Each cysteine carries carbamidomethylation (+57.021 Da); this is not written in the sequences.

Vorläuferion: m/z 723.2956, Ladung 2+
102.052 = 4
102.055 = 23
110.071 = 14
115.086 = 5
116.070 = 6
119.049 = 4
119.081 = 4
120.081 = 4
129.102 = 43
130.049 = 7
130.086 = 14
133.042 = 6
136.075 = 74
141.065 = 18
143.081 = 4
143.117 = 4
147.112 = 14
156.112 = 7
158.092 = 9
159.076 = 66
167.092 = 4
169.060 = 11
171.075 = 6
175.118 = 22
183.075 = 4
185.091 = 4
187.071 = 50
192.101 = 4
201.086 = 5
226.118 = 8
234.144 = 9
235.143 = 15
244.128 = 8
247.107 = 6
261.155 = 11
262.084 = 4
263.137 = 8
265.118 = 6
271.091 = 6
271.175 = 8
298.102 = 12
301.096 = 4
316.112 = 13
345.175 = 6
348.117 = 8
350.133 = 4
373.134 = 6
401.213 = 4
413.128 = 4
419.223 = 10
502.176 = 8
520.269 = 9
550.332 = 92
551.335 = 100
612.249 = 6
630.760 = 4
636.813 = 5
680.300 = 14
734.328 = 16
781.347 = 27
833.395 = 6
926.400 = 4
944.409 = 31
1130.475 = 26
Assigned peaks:
147.112  y1 +K
261.155  y2 +N
419.223  y4 +GT
520.269  y5 +T
680.300  y6 +C
781.347  y7 +T
944.409  y8 +Y
1130.475  y10 +GE
187.071  b2 +DA
316.112  b3 +E
373.134  b4 +G
502.176  b5 +E
129.102  y1-H2O
130.086  y1-NH3
244.128  y2-NH3
345.175  y3-NH3
401.213  y4-H2O
926.400  y8-H2O
169.060  b2-H2O
298.102  b3-H2O
159.076  a2
183.075  internal AE-H2O
201.086  internal AE
247.107  internal YT-H2O
262.084  internal TC
265.118  internal YT
350.133  internal GEY
102.055  imm. E
133.042  imm. C(cam)
136.075  imm. Y
Rank 1: DAEGEYTCTGTNK
How sure: 0.99
Mods: only the fixed ones; Elemental formula: C57H88N16O26S; Calculated mass: 1444.5776 Da; Intensity explained: 55%; Backbone bonds with an ion: 10 of 12; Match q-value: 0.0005; Residues whose order the peaks leave open: D1-A2, G10-T11

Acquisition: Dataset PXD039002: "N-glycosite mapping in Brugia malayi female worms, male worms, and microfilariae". Taxonomy: Brugia malayi. Sample conditions: material: microfilariae; time: microfilariae; treatment: PNGase F deglycosylation in 18O water; extract: total tryptic peptides (no enrichment). Enzyme used for proteolysis: trypsin. Acquired on Q Exactive with HCD.